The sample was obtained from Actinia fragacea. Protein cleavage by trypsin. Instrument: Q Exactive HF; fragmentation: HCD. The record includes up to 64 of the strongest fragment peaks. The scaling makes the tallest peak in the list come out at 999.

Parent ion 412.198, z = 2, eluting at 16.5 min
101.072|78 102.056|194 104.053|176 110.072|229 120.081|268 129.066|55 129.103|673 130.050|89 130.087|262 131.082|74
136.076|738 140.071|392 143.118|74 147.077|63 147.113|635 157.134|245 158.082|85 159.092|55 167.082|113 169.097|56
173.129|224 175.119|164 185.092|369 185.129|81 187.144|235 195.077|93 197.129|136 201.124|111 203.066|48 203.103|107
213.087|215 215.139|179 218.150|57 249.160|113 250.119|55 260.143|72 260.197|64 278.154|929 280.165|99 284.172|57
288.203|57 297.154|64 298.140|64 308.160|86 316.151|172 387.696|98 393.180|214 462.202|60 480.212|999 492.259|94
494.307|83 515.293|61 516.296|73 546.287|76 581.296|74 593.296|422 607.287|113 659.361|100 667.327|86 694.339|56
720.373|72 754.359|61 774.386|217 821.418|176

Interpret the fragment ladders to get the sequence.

In neutral form, the 2+ precursor at m/z 412.198 has a mass of 822.381 Da.

We read the y series from the C-terminus, starting from water plus a proton (19.018):
y1 147.113: +128.095 = K
y2 278.154: +131.041 = M
y3 393.180: +115.026 = D
y4 480.212: +87.032 = S
y5 593.296: +113.084 = L/I
y6 694.339: +101.043 = T
The last y ion falls 129.05 short of MH+, which corresponds to E

The peptide in the match is ETLSDMK, at 822.379 Da by calculation. Note that the steps do not separate L from I.

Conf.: 0.99
Assignments: 102.056 -> a1 | 104.053 -> M immonium | 129.103 -> y1-H2O | 130.087 -> y1-NH3 | 147.113 -> y1 | 203.103 -> a2 | 213.087 -> b2-H2O | 260.143 -> y2-H2O | 278.154 -> y2 | 297.154 -> y5²⁺ | 298.140 -> internal-LSD-H2O | 316.151 -> internal-LSD | 393.180 -> y3 | 462.202 -> y4-H2O | 480.212 -> y4 | 593.296 -> y5 | 694.339 -> y6